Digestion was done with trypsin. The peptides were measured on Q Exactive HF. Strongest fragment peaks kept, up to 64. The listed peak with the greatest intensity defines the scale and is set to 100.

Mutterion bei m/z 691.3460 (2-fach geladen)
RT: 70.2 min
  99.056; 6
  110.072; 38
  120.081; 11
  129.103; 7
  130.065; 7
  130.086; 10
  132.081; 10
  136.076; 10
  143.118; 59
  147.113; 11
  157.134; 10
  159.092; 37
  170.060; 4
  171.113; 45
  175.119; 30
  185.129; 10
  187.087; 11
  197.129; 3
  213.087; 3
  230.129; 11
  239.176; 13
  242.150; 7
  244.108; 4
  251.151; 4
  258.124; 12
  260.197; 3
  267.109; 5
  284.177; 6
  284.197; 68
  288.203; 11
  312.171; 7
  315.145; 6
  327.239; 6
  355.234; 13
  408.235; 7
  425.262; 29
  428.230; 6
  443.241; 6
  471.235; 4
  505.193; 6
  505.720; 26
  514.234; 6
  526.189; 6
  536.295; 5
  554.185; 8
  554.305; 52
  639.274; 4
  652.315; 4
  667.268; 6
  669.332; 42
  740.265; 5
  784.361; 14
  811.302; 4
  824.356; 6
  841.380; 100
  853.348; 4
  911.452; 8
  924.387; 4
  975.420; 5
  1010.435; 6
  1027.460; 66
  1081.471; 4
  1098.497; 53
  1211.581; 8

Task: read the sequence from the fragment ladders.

The precursor ion at m/z 691.3460 carries charge 2+, so its neutral mass is 1380.677 Da.

Reading the y ions from the C-terminus, with water plus a proton (19.018) as the start:
y1 175.119: +156.101 = R
y2 288.203: +113.084 = L/I
y3 425.262: +137.059 = H
y4 554.305: +129.043 = E
y5 669.332: +115.027 = D
y6 784.361: +115.029 = D
y7 841.380: +57.019 = G
y8 1027.460: +186.080 = W
y9 1098.497: +71.037 = A
y10 1211.581: +113.084 = L/I
Spacing between the final y ion and MH+: 170.10 = a gap that could be A + V, or G + L/I

We read the b series from the N-terminus, starting from a proton (1.007):
b2 171.113: +170.106 = a gap that could be A + V, or G + L/I
b3 284.197: +113.084 = L/I
b4 355.234: +71.037 = A

From these steps alone: <gap 170.106>LAWGDDEHLR. L is written for L/I.

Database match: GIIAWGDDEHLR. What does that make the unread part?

The gap of 170.106 is GI, calculated 170.106.
Peptide mass: 1380.679 Da (calculated).

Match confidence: very strong
Assignments:
110.07 → immonium H
143.12 → a_2
157.13 → IA-CO internal
159.09 → immonium W
171.11 → b_2
175.12 → y_1
185.13 → IA internal
230.13 → AW-CO internal
244.11 → WG internal
251.15 → HL internal
258.12 → AW internal
267.11 → EH internal
284.20 → b_3
288.20 → y_2
315.15 → AWG internal
327.24 → a_4
355.23 → b_4
408.24 → y_3-NH3
425.26 → y_3
428.23 → IAWG internal
505.72 → y_8-NH3++
514.23 → y_8++
536.30 → y_4-H2O
554.31 → y_4
669.33 → y_5
784.36 → y_6
824.36 → y_7-NH3
841.38 → y_7
1010.44 → y_8-NH3
1027.46 → y_8
1081.47 → y_9-NH3
1098.50 → y_9
1211.58 → y_10